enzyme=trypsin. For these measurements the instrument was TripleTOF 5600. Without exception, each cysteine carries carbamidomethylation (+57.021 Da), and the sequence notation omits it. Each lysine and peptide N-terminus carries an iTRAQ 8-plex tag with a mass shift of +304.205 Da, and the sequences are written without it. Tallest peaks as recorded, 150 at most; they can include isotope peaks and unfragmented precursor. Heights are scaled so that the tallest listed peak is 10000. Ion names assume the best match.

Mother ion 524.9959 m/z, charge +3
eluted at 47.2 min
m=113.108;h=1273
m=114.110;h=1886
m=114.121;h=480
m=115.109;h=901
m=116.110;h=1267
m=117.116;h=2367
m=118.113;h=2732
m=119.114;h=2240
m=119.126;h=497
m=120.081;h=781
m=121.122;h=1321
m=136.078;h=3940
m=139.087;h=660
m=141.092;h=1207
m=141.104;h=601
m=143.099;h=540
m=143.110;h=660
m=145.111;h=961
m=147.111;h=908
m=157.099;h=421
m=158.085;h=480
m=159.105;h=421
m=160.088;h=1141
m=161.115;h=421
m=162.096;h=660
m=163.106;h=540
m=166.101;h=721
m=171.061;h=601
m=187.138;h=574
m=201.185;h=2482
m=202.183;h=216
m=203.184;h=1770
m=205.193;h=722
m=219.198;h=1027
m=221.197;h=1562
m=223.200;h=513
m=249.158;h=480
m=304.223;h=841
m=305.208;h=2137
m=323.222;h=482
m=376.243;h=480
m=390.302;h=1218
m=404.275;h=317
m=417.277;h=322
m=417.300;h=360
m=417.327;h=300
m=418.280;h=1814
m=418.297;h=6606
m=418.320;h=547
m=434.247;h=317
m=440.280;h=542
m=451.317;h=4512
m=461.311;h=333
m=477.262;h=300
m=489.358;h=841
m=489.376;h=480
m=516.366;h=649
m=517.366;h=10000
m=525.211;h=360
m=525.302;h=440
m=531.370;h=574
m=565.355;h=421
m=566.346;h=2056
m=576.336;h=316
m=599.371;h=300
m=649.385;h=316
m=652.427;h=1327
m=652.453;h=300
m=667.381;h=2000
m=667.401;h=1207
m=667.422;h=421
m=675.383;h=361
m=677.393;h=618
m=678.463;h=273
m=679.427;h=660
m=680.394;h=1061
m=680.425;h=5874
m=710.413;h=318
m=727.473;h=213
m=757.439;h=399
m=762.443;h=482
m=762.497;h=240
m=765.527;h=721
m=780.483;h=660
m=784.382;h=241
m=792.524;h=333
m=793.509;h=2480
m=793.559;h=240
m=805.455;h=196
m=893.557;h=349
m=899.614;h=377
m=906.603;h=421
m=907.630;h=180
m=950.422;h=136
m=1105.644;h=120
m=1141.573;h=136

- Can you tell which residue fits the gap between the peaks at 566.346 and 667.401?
  The residue matching the gap of 101.055 is threonine (T), residue mass 101.048.

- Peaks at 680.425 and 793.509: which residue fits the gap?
  Gap of 113.084 observed, consistent with residue mass 113.084 for leucine or isoleucine (L/I).

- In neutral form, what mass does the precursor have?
  1571.966 Da, where the mass equals 3 times (m/z − 1.00728).

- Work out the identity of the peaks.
  451.317 (y1 +K), 566.346 (y2 +D), 667.401 (y3 +T), 780.483 (y4 +L), 893.557 (y5 +L), 418.297 (b1 +L), 517.366 (b2 +V), 680.425 (b3 +Y), 793.509 (b4 +L), 906.603 (b5 +L), 649.385 (y3-H2O), 390.302 (a1), 489.376 (a2), 652.427 (a3), 136.078 (immonium Y), 113.108 (reporter ion), 114.110 (reporter ion), 114.121 (reporter ion), 115.109 (reporter ion), 116.110 (reporter ion), 117.116 (reporter ion), 118.113 (reporter ion), 119.114 (reporter ion), 121.122 (reporter ion)

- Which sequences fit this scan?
  LVYLLTDK
Probability: 99%

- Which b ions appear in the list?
  b1, b2, b3, b4 and b5.

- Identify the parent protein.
  Probable phospholipid-transporting ATPase IIB (Atp9b, P98195), residues 461 to 468.